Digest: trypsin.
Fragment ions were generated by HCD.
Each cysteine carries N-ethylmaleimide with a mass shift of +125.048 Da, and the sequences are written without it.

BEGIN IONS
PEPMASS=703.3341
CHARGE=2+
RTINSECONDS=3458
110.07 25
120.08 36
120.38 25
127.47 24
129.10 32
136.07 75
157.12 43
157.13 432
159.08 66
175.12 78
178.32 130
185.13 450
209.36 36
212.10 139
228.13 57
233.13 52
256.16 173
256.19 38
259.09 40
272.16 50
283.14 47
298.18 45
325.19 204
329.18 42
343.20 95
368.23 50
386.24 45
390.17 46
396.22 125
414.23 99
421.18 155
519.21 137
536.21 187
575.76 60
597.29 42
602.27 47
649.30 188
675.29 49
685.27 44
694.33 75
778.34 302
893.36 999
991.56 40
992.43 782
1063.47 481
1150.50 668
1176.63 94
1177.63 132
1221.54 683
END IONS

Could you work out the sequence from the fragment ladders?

The precursor has m/z 703.3341 and charge 2+, which gives a neutral mass of 1404.654 Da.

Start at 19.018 (water plus a proton) and follow the y series from the C-terminus:
y1 175.12: +156.10 = R
y3 421.18: +246.06 = tentatively D + M, order unknown
y4 536.21: +115.03 = D
y5 649.30: +113.09 = L/I
y6 778.34: +129.04 = E
y7 893.36: +115.02 = D
y8 992.43: +99.07 = V
y9 1063.47: +71.04 = A
y10 1150.50: +87.03 = S
y11 1221.54: +71.04 = A
MH+ - last y ion: 184.12 = tentatively A + L/I, order unknown

b series | from N-terminus | start H+ (1.007):
b2 185.13: +184.12 = tentatively A + L/I, order unknown
b3 256.16: +71.03 = A
b4 343.20: +87.04 = S
b5 414.23: +71.03 = A

The steps fix [184.12 Da]ASAVDELD[246.06 Da]R, where a mass stands for residues that they leave open. Mass does not tell L from I, so L stands for either.

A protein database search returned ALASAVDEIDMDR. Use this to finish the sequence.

184.12 = AL (calculated 184.121)
246.06 = MD (calculated 246.067)
Total: 1404.655 Da calculated, 1404.654 Da from the precursor.

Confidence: confident, 99%
What each peak is: 157.13 is a2, 159.08 is internal AS, 175.12 is y1, 185.13 is b2, 256.16 is b3, 272.16 is internal LAS, 325.19 is b4-H2O, 329.18 is internal ASAV, 343.20 is b4, 386.24 is a5, 396.22 is b5-H2O, 414.23 is b5, 421.18 is y3, 536.21 is y4, 575.76 is y10^2+, 602.27 is y11-H2O^2+, 649.30 is y5, 694.33 is p-H2O^2+, 778.34 is y6, 893.36 is y7, 992.43 is y8, 1063.47 is y9, 1150.50 is y10, 1221.54 is y11